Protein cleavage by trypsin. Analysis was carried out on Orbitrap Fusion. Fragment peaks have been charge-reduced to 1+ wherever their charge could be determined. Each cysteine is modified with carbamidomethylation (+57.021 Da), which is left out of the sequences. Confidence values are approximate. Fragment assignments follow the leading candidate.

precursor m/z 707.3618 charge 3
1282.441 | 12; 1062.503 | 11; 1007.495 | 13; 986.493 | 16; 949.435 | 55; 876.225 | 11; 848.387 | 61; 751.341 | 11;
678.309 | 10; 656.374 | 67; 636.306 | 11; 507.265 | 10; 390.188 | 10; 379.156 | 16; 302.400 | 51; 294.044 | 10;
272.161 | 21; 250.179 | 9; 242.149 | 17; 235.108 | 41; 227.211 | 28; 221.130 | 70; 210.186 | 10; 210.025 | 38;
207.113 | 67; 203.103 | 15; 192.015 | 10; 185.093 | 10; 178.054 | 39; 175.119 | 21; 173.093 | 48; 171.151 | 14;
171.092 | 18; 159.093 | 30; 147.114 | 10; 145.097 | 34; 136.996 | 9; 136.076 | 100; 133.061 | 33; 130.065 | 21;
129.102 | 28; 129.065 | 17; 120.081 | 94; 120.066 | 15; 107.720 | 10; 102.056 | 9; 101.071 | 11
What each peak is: 101.07 is imm Q, 102.06 is imm E, 120.08 is imm F, 145.10 is a2+, 173.09 is b2+, 175.12 is y1+, 242.15 is internal AVA, 272.16 is b3+, 507.27 is y4+, 636.31 is y5+, 751.34 is y6+, 848.39 is y7+, 949.44 is y8+, 1062.50 is y9+
Rank 1: TAVAAADVVM(+15.99)ILTPDEFQGR, 0.90
Chemical formula: C92H150N24O31S; Precursor mass error: +0.8 ppm; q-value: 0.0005; Measured neutral mass: 2119.064 Da; Residues whose order the peaks leave open: T1-A2, A4-I11, F17-G19